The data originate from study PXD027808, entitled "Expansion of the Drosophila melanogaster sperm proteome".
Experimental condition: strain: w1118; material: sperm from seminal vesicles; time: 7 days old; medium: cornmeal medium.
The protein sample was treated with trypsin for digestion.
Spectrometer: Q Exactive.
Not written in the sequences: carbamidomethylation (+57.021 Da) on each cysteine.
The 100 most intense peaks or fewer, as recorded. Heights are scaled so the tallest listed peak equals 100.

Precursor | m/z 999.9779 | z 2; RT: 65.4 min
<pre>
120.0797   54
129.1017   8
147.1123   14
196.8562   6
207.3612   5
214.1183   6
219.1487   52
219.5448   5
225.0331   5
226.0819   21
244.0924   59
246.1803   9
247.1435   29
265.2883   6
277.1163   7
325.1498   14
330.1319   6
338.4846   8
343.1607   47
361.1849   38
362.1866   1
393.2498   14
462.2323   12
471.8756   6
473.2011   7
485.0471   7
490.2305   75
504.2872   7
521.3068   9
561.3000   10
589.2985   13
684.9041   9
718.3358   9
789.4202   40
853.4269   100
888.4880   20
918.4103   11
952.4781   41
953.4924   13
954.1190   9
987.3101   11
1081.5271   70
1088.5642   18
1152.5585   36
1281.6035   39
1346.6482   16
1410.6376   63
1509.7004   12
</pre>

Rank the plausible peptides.
FVNEVEEAEVGM[Oxidation]QQFVK
Confidence in the match: 0.99
Also possible: -

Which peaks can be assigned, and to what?
y1 +K (147.11) | y2 +V (246.18) | y3 +F (393.25) | y4 +Q (521.31) | y7 +GM[Oxidation]Q (853.43) | y8 +V (952.48) | y9 +E (1081.53) | y10 +A (1152.56) | y11 +E (1281.60) | y12 +E (1410.64) | y13 +V (1509.70) | b2 +FV (247.14) | b3 +N (361.18) | b4 +E (490.23) | b5 +V (589.30) | b6 +E (718.34) | b8 +EA (918.41) | y1-H2O (129.10) | y4-NH3 (504.29) | y7-CH4SO (789.42) | y8-CH4SO (888.49) | y10-CH4SO (1088.56) | y12-CH4SO (1346.65) | b4-NH3 (473.20) | a2 (219.15) | a4 (462.23) | a5 (561.30) | internal-VN (214.12) | internal-NE-H2O (226.08) | internal-NE (244.09) | internal-VNE-H2O (325.15) | internal-VNE (343.16) | imm. F (120.08) | b3 13C (362.19)

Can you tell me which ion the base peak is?
m/z 853.4269 represents y7, namely the last 7 residues (GMQQFVK), charge 1+.

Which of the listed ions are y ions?
y1, y2, y3, y4, y7, y8, y9, y10, y11, y12 and y13.